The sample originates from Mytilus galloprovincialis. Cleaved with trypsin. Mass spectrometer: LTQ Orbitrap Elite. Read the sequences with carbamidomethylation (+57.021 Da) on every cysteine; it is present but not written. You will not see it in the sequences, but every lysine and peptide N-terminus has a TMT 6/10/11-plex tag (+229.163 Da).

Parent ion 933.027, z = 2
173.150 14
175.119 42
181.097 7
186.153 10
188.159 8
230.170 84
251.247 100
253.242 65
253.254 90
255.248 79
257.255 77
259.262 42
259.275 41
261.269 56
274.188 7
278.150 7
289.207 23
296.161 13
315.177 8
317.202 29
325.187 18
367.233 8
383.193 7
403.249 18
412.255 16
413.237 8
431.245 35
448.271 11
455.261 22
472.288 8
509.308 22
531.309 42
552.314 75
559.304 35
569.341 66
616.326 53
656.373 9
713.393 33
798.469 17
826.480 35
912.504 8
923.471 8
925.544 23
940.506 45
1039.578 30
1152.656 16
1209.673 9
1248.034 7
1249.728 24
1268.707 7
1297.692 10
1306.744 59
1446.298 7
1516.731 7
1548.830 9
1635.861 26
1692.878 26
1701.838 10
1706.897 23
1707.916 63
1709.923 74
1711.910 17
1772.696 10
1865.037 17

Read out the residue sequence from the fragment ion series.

Precursor m/z = 933.027, charge = 2+, neutral mass = 1864.039 Da.

Stepping through the y ions from the C-terminus, beginning from water plus a proton (19.018):
y1 175.119: +156.101 = R
y2 274.188: +99.069 = V
y4 472.288: +198.100 = maybe P + T; order not shown
y5 569.341: +97.053 = P
y6 656.373: +87.032 = S
y7 713.393: +57.020 = G
y8 826.480: +113.087 = L/I
y9 925.544: +99.064 = V
y? 1249.728: +324.184 = a gap, left open
y? 1306.744: +57.016 = G
Step from the final y ion to the whole peptide (MH+): 558.30 = a gap, left open

b ladder from the N-terminus, baseline proton = 1.007:
b1 317.202: +316.195 = S with the terminal +229.16
b2 431.245: +114.043 = N
b3 559.304: +128.059 = Q
b4 616.326: +57.022 = G
b? 940.506: +324.180 = a gap, left open
b? 1039.578: +99.072 = V
b? 1152.656: +113.078 = L/I
b? 1209.673: +57.017 = G

These steps get as far as SNQG<gap 324.180>VLGSP<gap 198.100>VR, leaving the gaps open. I and L are not distinguished.

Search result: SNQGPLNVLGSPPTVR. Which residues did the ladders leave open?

324.180 = PLN (calculated 324.180)
198.100 = PT (calculated 198.100)
Its calculated mass is 1864.037 Da, and the precursor gives 1864.039.

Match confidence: 0.99
Fragment annotation: 175.12 [y1] | 274.19 [y2] | 472.29 [y4] | 569.34 [y5] | 656.37 [y6] | 713.39 [y7] | 826.48 [y8] | 925.54 [y9] | 1249.73 [y12] | 1306.74 [y13] | 317.20 [b1] | 431.25 [b2] | 559.30 [b3] | 616.33 [b4] | 940.51 [b7] | 1039.58 [b8] | 1152.66 [b9] | 1209.67 [b10] | 455.26 [y4-NH3] | 552.31 [y5-NH3] | 413.24 [b2-H2O] | 923.47 [b7-NH3] | 289.21 [a1] | 403.25 [a2] | 531.31 [a3] | 1865.04 [precursor] | 278.15 [internal-PPT-H2O] | 296.16 [internal-PPT] | 325.19 [internal-PLN] | 383.19 [internal-SPPT] | 230.17 [whole tag]